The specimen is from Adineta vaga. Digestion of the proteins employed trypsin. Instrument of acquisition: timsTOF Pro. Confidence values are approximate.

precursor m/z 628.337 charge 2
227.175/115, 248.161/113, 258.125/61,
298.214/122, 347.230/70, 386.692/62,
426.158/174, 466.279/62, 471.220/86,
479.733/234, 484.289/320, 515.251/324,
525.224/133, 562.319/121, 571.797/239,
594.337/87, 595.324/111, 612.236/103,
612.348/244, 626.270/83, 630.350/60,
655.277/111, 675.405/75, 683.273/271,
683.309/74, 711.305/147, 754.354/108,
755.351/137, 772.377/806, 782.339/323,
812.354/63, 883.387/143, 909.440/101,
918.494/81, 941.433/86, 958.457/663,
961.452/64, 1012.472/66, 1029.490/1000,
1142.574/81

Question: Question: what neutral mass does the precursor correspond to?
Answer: From (m/z − 1.00728) × 2 we get 1254.659 Da.

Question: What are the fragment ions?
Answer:
248.161  y2 +TK
347.230  y3 +V
612.348  y5 +QH
386.692  y6++ +C[Carbamidomethyl]
958.457  y7 +W
479.733  y7++
1029.490  y8 +A
515.251  y8++
1142.574  y9 +L
571.797  y9++
227.175  b2 +LL
298.214  b3 +A
484.289  b4 +W
772.377  b6 +C[Carbamidomethyl]Q
909.440  b7 +H
594.337  y5-H2O
595.324  y5-NH3
754.354  y6-H2O
941.433  y7-NH3
471.220  y7-NH3++
1012.472  y8-NH3
466.279  b4-H2O
755.351  b6-NH3
258.125  internal AW
426.158  internal C[Carbamidomethyl]QH
525.224  internal C[Carbamidomethyl]QHV
612.236  internal WC[Carbamidomethyl]QH

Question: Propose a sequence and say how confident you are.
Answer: LLAWC[Carbamidomethyl]QHVTK
Reliability: firm